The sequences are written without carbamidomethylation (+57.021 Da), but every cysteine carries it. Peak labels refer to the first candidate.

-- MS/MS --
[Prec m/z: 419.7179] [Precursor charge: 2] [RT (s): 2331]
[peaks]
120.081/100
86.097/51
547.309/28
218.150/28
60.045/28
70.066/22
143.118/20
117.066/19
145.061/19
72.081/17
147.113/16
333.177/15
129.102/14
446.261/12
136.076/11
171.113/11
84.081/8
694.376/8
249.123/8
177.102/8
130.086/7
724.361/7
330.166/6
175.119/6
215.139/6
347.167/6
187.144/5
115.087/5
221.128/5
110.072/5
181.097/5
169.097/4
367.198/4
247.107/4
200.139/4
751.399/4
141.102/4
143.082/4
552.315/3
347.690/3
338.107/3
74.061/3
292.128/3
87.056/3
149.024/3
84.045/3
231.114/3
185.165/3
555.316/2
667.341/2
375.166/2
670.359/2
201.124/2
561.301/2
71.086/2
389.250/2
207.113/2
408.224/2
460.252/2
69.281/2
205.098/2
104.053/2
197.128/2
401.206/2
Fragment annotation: 120.081 = imm(F), 86.097 = imm(L/I), 547.309 = y5+, 218.150 = y2+, 60.045 = a1+, 117.066 = a2+, 145.061 = b2+, 147.113 = y1+, 333.177 = y3+, 129.102 = y1-H2O+, 446.261 = y4+, 84.081 = imm(K-NH3), 694.376 = y6+, 249.123 = internal-FT, 177.102 = internal-GF-CO, 130.086 = y1-NH3+, 330.166 = internal-TID, 215.139 = internal-TI, 187.144 = internal-TI-CO, 221.128 = internal-FT-CO, 367.198 = y7-H2O++, 200.139 = y2-H2O+, 751.399 = y7+, 347.690 = y6++, 74.061 = imm(T), 292.128 = b3+, 231.114 = internal-FT-H2O, 375.166 = b4-H2O+, 201.124 = y2-NH3+, 205.098 = internal-GF, 197.128 = internal-TI-H2O, 401.206 = internal-TIDA
Peptide call: SGFTIDAK [high]
Mods: none
Calculated monoisotopic mass: 837.4232 Da
Error: -2.4 ppm
Share of listed intensity explained: 71%
Backbone bonds with an ion: 7 of 7
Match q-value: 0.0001
Order not fixed by the main ion series: none
Another precursor seems to contribute: LGDYLTR (2+), giving 171.113 = b2+, 175.119 = y1+, 389.250 = y3+, 552.315 = y4+, 667.341 = y5+, 724.361 = y6+

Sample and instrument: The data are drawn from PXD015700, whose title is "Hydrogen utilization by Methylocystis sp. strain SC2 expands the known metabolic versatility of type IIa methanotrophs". The sample was obtained from Methylocystis hydrogenophila. The sample: strain: SC2; material: cells. Proteins were cut into peptides with trypsin. Tandem mass spectra were obtained on Q Exactive.